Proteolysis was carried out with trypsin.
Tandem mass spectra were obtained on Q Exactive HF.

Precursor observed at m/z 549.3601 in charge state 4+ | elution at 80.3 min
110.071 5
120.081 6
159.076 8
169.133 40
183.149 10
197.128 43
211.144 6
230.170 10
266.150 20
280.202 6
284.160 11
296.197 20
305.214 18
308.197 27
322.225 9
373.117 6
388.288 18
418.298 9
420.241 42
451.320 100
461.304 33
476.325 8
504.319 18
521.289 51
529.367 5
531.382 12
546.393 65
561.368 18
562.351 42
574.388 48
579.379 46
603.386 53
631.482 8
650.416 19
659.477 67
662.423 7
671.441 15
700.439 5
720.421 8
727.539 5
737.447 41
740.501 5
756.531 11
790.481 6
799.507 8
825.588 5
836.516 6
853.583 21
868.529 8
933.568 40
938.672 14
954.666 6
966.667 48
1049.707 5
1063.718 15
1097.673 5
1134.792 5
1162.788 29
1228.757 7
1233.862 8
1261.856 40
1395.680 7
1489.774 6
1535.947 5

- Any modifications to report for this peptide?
  Yes. Mods: a TMTpro tag on K2 and a TMTpro tag on K15.

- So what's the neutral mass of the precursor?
  Mass (neutral) 2193.411 Da, computed as (m/z − 1.00728) × 4.

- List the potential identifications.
  LK(tmtpro)LPPIPVVPVSAQK(tmtpro)
Est. probability: 99%

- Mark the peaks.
  int SA 159.076
int PV-CO 169.133
int LP-CO 183.149
int PV 197.128
int LP 211.144
int PVS-H2O 266.150
int PVS 284.160
int PVV 296.197
tag ion 305.214
int LPP 308.197
y1 451.320
int PPIPV 504.319
b2-NH3 529.367
b2 546.393
y2-H2O 561.368
y2-NH3 562.351
y2 579.379
int PPIPVV 603.386
a3 631.482
y3 650.416
b3 659.477
y10-H2O++ 662.423
b10-NH3++ 671.441
y4-NH3 720.421
y4 737.447
int K(tmtpro)LPP 740.501
b4 756.531
a5 825.588
y5 836.516
b5 853.583
y6 933.568
a6 938.672
b6 966.667
b7 1063.718
a8 1134.792
b8 1162.788
y9 1228.757
a9 1233.862
b9 1261.856
y12 1535.947

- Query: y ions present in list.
  y1, y2, y3, y4, y5, y6, y9 and y12.

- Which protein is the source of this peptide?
  Mitochondrial import receptor subunit TOM34 (Tomm34, Q3KRD5), residues 142 to 156.

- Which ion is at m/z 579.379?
  m/z 579.379 is assigned as y2, that is, the last 2 residues (QK), charge 1+.

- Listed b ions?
  b2, b3, b4, b5, b6, b7, b8 and b9.